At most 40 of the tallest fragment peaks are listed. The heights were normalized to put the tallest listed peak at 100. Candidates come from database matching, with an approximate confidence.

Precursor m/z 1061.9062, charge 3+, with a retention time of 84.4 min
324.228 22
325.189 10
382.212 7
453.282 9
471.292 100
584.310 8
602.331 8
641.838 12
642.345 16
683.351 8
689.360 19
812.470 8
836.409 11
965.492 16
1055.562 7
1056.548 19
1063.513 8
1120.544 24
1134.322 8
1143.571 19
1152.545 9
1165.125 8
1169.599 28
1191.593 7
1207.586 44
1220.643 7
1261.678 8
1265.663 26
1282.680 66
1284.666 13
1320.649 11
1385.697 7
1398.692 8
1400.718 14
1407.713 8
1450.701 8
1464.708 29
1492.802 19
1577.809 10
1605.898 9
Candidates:
1. IGFPVANIENNLPLLIGSISGNIM(+15.99)SMPNLK isolated at M+1 90%
Modifications: oxidation on M24 | Calculated monoisotopic mass: 3181.6879 Da | Share of listed intensity explained: 75% | Neutral mass: 3182.697 Da (M+1 peak) | Residues whose order the peaks leave open: I1-I8, E9-N10, P13-L14, N22-I23, P27-K30
Marked peaks: 471.292 (y4), 1282.680 (b12), 1207.586 (y11), 1464.708 (y14), 1169.599 (b11), 1265.663 (b12-NH3), 1120.544 (y10), 324.228 (internal LPL), 689.360 (y6), 1056.548 (y10-CH4SO), 1492.802 (b14), 1400.718 (y14-CH4SO), 1320.649 (y12), 836.409 (y7), 325.189 (internal NLP), 1577.809 (y15), 1605.898 (b15), 453.282 (y4-H2O), 1063.513 (y9), 812.470 (b8), 1407.713 (y13), 602.331 (y5), 1055.562 (b10)

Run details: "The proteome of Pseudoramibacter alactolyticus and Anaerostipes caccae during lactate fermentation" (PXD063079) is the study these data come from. Species in the dataset: Anaerostipes caccae and Pseudoramibacter alactolyticus. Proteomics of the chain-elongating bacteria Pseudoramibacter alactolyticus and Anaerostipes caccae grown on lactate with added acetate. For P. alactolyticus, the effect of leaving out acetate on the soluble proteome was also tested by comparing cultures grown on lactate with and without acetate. Conditions of this sample: material: cells; time: mid-exponential phase. Protein digestion was performed with trypsin. The measurements used Q Exactive as the mass spectrometer and HCD for fragmentation.